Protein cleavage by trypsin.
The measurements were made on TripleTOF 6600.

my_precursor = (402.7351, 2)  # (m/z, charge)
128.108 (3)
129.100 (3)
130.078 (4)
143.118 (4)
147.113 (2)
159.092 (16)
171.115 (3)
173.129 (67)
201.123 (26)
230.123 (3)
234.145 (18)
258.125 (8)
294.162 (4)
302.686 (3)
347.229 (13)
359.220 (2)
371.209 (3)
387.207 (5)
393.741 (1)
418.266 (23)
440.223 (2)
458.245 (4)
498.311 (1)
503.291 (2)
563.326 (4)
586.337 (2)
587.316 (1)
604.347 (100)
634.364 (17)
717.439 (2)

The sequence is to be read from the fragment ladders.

The neutral mass is 803.456 Da for the 2+ precursor at m/z 402.7351.

The y series goes from the C-terminus, and its starting value is water plus a proton (19.018):
y1 147.113: +128.095 = K
y2 234.145: +87.032 = S
y3 347.229: +113.084 = L/I
y4 418.266: +71.037 = A
y5 604.347: +186.081 = W
Spacing between the final y ion and MH+: 200.12 = perhaps L/I + S, or T + V (order unknown)

b ions: N-terminus first, starting mass one proton (1.007):
b2 201.123: +200.116 = perhaps L/I + S, or T + V (order unknown)
b3 387.207: +186.084 = W
b4 458.245: +71.038 = A
Gap from the last b ion to MH+ - H2O: 328.21 = a gap, left open

The steps fix <200.116>WALSK, where a mass stands for residues that they leave open. I and L are not distinguished.

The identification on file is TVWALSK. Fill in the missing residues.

200.116 = TV (calculated 200.116)
Calculated mass 803.454 Da; observed 803.456 Da.

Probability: 0.98
Peak annotations: 147.113 y1, 159.092 imm. W, 173.129 a2, 201.123 b2, 234.145 y2, 258.125 internal WA, 294.162 y5-NH3++, 347.229 y3, 371.209 internal WAL, 387.207 b3, 418.266 y4, 440.223 b4-H2O, 458.245 b4, 586.337 y5-H2O, 587.316 y5-NH3, 604.347 y5